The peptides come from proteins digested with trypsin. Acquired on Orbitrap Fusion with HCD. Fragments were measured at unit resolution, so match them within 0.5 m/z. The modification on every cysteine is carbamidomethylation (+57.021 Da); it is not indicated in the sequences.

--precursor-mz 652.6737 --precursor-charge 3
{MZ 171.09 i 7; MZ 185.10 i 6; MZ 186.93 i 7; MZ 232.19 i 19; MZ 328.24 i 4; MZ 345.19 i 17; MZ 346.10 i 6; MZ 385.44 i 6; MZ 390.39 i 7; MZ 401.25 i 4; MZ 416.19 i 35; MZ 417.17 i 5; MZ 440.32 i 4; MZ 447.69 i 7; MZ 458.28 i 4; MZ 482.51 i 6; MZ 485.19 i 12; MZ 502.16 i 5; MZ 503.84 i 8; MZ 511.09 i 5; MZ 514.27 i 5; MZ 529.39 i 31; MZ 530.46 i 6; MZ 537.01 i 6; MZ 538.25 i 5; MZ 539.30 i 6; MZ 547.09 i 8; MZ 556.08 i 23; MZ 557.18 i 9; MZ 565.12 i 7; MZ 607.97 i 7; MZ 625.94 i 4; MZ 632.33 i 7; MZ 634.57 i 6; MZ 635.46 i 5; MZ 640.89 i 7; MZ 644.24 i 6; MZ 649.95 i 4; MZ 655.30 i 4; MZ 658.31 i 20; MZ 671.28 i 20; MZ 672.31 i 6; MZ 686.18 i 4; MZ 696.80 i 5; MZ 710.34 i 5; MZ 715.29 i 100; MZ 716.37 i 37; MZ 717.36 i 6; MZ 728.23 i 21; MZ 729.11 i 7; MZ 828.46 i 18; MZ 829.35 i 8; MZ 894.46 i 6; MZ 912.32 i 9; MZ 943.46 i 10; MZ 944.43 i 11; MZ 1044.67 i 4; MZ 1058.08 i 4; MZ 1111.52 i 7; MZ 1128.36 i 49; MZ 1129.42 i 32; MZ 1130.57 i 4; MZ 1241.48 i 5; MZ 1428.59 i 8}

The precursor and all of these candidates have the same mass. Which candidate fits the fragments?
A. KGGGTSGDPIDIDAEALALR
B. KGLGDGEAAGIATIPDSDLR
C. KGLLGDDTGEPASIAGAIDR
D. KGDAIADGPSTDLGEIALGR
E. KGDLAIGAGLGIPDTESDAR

Select D (KGDAIADGPSTDLGEIALGR). Matched b and y ions stand at 3 for A, 7 for B, 4 for C, 19 for D and 6 for E.

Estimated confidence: 0.99
Fragment ions:
y2: 232.19
y3: 345.19
y4: 416.19
y5: 529.39
y6: 658.31
y7: 715.29
y8: 828.46
y9: 943.46
b5: 485.19
b7: 671.28
b8: 728.23
b10: 912.32
b12: 1128.36
b13: 1241.48
b14++: 649.95
b6-NH3: 539.30
b8-H2O: 710.34
b10-H2O: 894.46
b10-H2O++: 447.69
y4 M+1: 417.17
y5 M+1: 530.46
b7 M+1: 672.31
y7 M+1: 716.37
b8 M+1: 729.11
y8 M+1: 829.35
b12 M+1: 1129.42